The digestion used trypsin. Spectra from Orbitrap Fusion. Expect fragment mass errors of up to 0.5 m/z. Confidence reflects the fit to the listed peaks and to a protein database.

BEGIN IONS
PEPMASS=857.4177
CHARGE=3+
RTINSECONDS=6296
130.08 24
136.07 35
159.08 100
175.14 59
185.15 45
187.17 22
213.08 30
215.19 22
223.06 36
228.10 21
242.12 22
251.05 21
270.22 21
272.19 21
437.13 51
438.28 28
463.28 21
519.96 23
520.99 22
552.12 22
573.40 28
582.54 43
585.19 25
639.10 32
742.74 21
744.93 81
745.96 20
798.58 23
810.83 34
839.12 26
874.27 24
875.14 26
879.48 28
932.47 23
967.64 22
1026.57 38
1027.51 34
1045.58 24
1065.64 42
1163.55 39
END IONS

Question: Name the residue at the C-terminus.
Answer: R, arginine.

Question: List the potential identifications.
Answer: SYWTTALAGMPDLHFEVVDVYR
ID confidence: very strong, 99%

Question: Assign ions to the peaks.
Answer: 136.07 Y immonium; 159.08 W immonium; 175.14 y1+; 223.06 a2+; 251.05 b2+; 437.13 y3+ or b3+; 552.12 y4+; 582.54 y9++; 744.93 y12++; 810.83 y13++; 839.12 y14++; 874.27 y15++; 879.48 y7+; 1026.57 y8+; 1163.55 y9+

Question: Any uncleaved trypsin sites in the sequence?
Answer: No missed sites.

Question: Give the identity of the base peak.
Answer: The ion W immonium accounts for m/z 159.08: the immonium ion of tryptophan.

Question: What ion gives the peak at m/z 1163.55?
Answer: Ion: y9+. m/z: 1163.55. Corresponds to the last 9 residues (HFEVVDVYR), charge 1+.